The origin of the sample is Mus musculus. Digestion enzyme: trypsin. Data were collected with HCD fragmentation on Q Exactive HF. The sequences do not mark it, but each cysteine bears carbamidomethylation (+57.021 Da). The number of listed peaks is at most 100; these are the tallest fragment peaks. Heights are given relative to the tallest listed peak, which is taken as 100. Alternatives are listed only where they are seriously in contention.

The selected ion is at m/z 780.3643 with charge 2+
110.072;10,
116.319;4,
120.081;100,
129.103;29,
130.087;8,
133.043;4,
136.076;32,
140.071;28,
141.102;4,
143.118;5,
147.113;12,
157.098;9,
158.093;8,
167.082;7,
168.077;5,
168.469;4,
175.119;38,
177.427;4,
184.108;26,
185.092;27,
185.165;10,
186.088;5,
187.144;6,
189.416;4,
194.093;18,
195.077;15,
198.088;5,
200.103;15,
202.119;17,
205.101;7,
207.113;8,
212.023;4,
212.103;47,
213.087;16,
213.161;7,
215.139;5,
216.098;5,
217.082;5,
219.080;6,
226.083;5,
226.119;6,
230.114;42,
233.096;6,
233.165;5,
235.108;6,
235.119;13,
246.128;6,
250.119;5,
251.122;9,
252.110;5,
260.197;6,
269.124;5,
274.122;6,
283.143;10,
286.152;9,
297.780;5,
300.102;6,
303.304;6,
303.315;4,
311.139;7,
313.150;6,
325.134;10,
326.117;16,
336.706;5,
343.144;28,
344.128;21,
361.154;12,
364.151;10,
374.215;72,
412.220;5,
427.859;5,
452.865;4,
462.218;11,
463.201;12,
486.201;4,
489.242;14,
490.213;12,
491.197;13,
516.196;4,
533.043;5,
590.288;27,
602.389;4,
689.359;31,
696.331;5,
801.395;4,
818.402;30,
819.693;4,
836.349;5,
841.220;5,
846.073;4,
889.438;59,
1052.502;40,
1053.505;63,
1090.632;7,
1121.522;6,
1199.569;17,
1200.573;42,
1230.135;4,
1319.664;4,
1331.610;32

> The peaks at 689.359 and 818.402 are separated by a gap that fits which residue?
The gap amounts to 129.043; the matching residue is glutamate (E) at residue mass 129.043.

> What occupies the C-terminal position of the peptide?
Arginine (R).

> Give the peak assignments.
mz,ion
175.119,y1 +R
374.215,y3 +AQ
489.242,y4 +D
590.288,y5 +T
689.359,y6 +V
818.402,y7 +E
889.438,y8 +A
1052.502,y9 +Y
1199.569,y10 +F
230.114,b2 +QT
361.154,b3 +M
158.093,y1-NH3
286.152,y2-NH3
212.103,b2-H2O
213.087,b2-NH3
343.144,b3-H2O
344.128,b3-NH3
490.213,b4-H2O
491.197,b4-NH3
202.119,a2
200.103,internal AQ
205.101,internal TM-CO
207.113,internal YA-CO
217.082,internal TD
233.096,internal TM
235.108,internal YA
283.143,internal FY-CO
311.139,internal FY
364.151,internal YAE
120.081,immonium F
136.076,immonium Y

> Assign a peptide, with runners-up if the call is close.
#1 QTMFYAEVTDAQR, 0.99

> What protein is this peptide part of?
Uridine diphosphate glucose pyrophosphatase NUDT14 (Nudt14, Q9D142), residues 153 to 165.

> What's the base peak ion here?
You are looking at immonium F at m/z 120.081, which corresponds to the immonium ion of phenylalanine.